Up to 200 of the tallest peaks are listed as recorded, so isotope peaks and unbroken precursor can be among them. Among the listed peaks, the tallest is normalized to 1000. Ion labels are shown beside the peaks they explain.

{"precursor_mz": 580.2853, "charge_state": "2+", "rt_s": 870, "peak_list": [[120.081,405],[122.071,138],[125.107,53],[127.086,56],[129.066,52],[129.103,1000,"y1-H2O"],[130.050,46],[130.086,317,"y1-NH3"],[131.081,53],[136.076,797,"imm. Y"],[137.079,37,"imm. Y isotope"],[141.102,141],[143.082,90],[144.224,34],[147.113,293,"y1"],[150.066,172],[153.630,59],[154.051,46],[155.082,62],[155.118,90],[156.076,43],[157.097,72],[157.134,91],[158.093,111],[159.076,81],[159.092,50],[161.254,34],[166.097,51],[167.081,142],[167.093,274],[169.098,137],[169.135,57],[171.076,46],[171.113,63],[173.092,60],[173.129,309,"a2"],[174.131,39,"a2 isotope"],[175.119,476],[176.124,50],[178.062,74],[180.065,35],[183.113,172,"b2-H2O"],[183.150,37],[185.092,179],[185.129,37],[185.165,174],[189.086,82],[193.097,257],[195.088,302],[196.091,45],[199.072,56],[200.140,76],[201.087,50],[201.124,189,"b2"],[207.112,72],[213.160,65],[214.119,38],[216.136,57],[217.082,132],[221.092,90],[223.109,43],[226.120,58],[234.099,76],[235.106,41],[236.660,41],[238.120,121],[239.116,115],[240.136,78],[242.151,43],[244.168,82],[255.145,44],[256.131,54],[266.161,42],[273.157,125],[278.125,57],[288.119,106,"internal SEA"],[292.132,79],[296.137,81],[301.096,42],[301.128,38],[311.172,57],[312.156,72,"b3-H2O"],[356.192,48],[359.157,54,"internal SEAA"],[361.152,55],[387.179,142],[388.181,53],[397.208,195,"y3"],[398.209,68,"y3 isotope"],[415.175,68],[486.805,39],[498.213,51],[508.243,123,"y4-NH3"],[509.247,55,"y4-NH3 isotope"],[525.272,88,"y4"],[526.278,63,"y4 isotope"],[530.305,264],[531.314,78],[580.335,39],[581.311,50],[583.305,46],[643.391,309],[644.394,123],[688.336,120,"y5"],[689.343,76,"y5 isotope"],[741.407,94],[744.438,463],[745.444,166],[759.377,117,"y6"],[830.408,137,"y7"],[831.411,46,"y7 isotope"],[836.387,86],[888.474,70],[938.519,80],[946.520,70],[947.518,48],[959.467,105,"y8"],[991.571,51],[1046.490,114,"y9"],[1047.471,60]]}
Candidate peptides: {"LSEAAYQSYK": "99%"}
Formula: C52H78N12O18; Precursor mass error: +0.3 ppm; Bond coverage: 8 of 9; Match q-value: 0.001; Neutral mass: 1158.556 Da

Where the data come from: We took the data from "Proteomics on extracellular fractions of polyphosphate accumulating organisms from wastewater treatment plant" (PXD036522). An enrichment culture of polyphosphate accumulating organisms (dominated by Ca. Accumulibacter and Dechloromonas) was grown in an anaerobic-aerobic sequencing batch reactor simulating enhanced biological phosphate removal. The carbon source was switched to uniformly 13C-labelled acetate for 32 cycles (8 days), and biomass was sampled at the end of aerobic phases to follow 13C incorporation into extracellular polymeric substance proteins and estimate protein turnover. Recorded for this sample: organism: polyphosphate accumulating organism enrichment (Ca. Accumulibacter, Dechloromonas); material: extracellular polymeric substances of enrichment biomass; treatment: 13C-acetate labelling; medium: mineral medium with acetate and yeast extract; setting: anaerobic-aerobic sequencing batch reactor, end of aerobic phase; extract: alkaline EPS extraction (0.1 M NaOH, 80 °C). Protease used: trypsin. Fragmentation was carried out by HCD, with Q Exactive as the instrument.